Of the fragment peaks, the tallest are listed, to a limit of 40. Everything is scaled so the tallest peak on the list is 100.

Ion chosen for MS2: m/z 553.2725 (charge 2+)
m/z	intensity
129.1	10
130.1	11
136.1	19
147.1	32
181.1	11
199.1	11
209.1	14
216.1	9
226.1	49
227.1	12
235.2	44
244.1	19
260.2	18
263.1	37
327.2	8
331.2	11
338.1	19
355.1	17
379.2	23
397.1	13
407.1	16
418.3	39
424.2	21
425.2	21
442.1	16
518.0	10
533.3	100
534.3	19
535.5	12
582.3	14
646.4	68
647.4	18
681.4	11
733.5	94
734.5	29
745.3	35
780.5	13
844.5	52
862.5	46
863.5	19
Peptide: ENESLDSALK
P(correct): 0.99
Mods: none
Theoretical neutral mass: 1104.5299 Da
Share of listed intensity explained: 60%
Bonds covered: 8 of 9
Precursor neutral mass: 1104.530 Da
Residues the ladder does not order: E1-N2
Fragment ions: {"y5": 533.3, "y7": 733.5, "y6": 646.4, "b2-H2O": 226.1, "y8": 862.5, "y4": 418.3, "y1": 147.1, "y7 iso1": 734.5, "y5 iso1": 534.3, "b2": 244.1, "y8 iso1": 863.5, "y2": 260.2, "y6 iso1": 647.4, "b3-H2O": 355.1, "b4-H2O": 442.1, "y3": 331.2, "y1-NH3": 130.1, "y1-H2O": 129.1, "a2": 216.1}

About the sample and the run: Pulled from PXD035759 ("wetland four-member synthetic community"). A four-species synthetic wetland community (cellulolytic fermenter, sulfate reducer, hydrogenotrophic and acetoclastic methanogens) was grown on cellulose for 7 days, with or without daily sulfate addition, to study cross-feeding and the response to sulfate intrusion. Conditions of this sample: organism: Ruminiclostridium cellulolyticum + Desulfovibrio vulgaris + Methanospirillum hungatei + Methanosaeta concilii; strain: H10 + Hildenborough + JF-1 + GP6; material: cells (quad-culture cell pellet); medium: modified VM medium with 10 g/L cellulose. Proteins were digested with trypsin. Fragmentation was carried out by HCD, with LTQ Orbitrap Elite as the instrument. The fragment scans are low resolution (about ±0.5 m/z).